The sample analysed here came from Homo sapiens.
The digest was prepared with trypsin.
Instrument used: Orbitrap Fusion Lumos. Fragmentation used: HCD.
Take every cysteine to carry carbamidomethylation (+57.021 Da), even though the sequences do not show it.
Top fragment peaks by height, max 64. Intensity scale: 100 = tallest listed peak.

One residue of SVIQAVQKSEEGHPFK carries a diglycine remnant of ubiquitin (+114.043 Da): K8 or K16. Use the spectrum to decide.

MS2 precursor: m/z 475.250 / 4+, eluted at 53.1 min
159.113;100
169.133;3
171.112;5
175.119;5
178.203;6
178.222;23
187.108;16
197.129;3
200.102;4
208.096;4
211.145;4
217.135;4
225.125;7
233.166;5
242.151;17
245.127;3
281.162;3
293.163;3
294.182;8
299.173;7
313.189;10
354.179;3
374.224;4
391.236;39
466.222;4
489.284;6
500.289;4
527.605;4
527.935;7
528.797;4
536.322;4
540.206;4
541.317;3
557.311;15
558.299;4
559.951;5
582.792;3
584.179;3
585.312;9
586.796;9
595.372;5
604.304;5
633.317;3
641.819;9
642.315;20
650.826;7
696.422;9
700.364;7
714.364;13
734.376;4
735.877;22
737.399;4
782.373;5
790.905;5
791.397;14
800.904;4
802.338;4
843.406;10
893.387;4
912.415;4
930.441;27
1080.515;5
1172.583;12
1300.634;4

The peptide is SVIQAVQK[+114.0429]SEEGHPFK; the site is K8. Localization to K8 is in line with y3 at 391.236, y6 at 714.364 and y8 at 930.441; localization to K16 is not.

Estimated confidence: very strong
Ions assigned:
159.113  a2
171.112  AV internal
187.108  b2
200.102  QA internal
242.151  IQ internal
293.163  y5++
294.182  y2
299.173  QAV internal
313.189  IQA internal
391.236  y3
541.317  AVQK[+114.0429] internal
557.311  VQK[+114.0429]S internal
585.312  y5
586.796  y9++
641.819  y10-H2O++
642.315  y10-NH3++
650.826  y10++
700.364  y11++
714.364  y6
735.877  y12++
790.905  y13-H2O++
791.397  y13-NH3++
843.406  y7
912.415  y8-H2O
930.441  y8
1172.583  y9
1300.634  y10